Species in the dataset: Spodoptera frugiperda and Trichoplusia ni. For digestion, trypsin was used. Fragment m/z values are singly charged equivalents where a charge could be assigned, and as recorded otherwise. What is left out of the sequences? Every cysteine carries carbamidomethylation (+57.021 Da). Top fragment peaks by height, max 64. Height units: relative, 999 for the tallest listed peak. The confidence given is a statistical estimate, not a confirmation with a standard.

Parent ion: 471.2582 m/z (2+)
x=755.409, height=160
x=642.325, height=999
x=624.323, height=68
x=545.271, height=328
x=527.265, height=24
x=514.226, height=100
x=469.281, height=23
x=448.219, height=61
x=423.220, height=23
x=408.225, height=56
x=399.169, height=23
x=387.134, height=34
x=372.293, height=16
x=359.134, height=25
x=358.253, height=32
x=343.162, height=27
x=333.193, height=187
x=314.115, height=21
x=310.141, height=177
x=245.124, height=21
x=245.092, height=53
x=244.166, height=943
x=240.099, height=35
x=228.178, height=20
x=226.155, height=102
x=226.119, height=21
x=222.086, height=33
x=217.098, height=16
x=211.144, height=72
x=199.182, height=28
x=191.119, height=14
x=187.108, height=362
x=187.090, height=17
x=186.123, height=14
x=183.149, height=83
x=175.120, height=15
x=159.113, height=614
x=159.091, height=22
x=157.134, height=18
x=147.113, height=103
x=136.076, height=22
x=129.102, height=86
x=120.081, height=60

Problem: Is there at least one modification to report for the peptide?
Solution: Reportable modification: yes; deamidation on N6.

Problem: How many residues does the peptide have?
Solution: Residues: 8.

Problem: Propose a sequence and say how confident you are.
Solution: SVLPPN[Deamidated]WK
Confidence in the match: 99%

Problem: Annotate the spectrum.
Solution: y(1) (147.113); y(2) (333.193); y(3) (448.219); y(4) (545.271); y(5) (642.325); y(6) (755.409); b(2) (187.108); y(1)-H2O (129.102); y(4)-H2O (527.265); a(2) (159.113); int LP-CO (183.149); int LP (211.144); int PPN[Deamidated] (310.141); int PN[Deamidated]W (399.169); immonium W (159.091)

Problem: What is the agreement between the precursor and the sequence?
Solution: That is an error of 0.0 ppm, since the calculated m/z is 471.2582.

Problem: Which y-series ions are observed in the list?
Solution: y1, y2, y3, y4, y5 and y6.